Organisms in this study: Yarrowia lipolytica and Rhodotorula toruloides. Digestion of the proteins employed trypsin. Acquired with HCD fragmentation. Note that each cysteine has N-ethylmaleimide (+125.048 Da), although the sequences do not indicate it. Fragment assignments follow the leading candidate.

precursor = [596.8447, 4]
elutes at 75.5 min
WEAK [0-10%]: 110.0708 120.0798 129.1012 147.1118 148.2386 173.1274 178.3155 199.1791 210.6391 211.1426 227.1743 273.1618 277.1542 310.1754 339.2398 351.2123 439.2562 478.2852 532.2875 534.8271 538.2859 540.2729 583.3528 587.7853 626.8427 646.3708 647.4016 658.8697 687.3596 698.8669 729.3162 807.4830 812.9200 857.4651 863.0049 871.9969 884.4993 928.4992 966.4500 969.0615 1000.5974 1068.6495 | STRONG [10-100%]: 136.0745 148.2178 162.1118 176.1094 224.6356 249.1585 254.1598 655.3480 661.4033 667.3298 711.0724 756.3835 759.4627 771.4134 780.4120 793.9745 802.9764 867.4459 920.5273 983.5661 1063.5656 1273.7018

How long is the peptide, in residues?
The peptide is 21 residues long.

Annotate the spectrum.
661.4033 [b12^2]; 867.4459 [y7]; 254.1598 [b2]; 920.5273 [y16^2]; 667.3298 [y5]; 249.1585 [LY-CO internal]; 780.4120 [y6]; 759.4627 [b14^2]; 136.0745 [Imm-Y]; 983.5661 [b9]; 224.6356 [b4^2]; 1273.7018 [y11]; 711.0724 [y19^3]; 802.9764 [b15^2]; 176.1094 [b3^2]; 793.9745 [b15-H2O^2]; 771.4134 [b7]; 1063.5656 [y9]; 129.1012 [y1-H2O]; 351.2123 [b3]; 871.9969 [y15^2]; 969.0615 [y17^2]; 538.2859 [y4]; 884.4993 [b8]; 273.1618 [b5^2]; 277.1542 [LY internal]; 310.1754 [y2]; 339.2398 [KPL internal]; 646.3708 [y17^3]; 211.1426 [PL internal]; 532.2875 [y9^2]; 807.4830 [y14^2]; 147.1118 [y1]; 439.2562 [PEIV internal]

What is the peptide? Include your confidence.
RPPPPPEIVKPLPVSLEDLYK
Certainty: 99%